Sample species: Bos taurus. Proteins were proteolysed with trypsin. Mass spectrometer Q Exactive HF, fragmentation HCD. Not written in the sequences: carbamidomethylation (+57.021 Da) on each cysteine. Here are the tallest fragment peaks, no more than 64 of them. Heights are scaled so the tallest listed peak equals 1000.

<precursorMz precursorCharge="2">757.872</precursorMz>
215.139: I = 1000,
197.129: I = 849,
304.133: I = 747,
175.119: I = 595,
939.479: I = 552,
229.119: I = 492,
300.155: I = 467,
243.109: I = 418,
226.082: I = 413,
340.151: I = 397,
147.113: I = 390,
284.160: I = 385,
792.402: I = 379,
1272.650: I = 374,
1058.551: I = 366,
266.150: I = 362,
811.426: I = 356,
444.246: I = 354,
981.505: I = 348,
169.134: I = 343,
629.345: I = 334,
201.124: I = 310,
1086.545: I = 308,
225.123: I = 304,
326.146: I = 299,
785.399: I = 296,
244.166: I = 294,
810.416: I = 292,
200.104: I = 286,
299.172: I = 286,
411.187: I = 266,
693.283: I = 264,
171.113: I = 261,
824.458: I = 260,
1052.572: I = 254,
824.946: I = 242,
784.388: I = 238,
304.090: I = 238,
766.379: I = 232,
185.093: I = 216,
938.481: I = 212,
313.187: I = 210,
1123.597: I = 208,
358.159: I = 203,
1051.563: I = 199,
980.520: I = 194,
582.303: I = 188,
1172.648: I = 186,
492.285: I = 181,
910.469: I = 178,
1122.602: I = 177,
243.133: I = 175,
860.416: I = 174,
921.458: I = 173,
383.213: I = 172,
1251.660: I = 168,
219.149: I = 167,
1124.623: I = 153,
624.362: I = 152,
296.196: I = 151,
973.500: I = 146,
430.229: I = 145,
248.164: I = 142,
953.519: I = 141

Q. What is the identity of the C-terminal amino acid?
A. K, that is, lysine.

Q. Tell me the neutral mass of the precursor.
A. By the relation M = (m/z − 1.00728) × 2, M is 1513.729 Da.

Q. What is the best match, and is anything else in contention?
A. ELDAFFYHMLTK [0.99]

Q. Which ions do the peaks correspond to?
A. y(1) at 147.113, a(2) at 215.139, b(2)-H2O at 225.123, b(2) at 243.133, y(2) at 248.164, int LDA at 300.155, b(3)-H2O at 340.151, b(3) at 358.159, b(4)-H2O at 411.187, y(4) at 492.285, y(5) at 629.345, y(6) at 792.402, y(7)-H2O at 921.458, y(7) at 939.479, y(8) at 1086.545
Likely interfering peptide: ELSRNPSPVVAQVPSVLQALQGEGALAHR (4+), giving y(1) at 175.119, y(3) at 383.213, y(6) at 624.362, y(9) at 938.481, b(9) at 980.520, y(10) at 1051.563, y(11) at 1122.602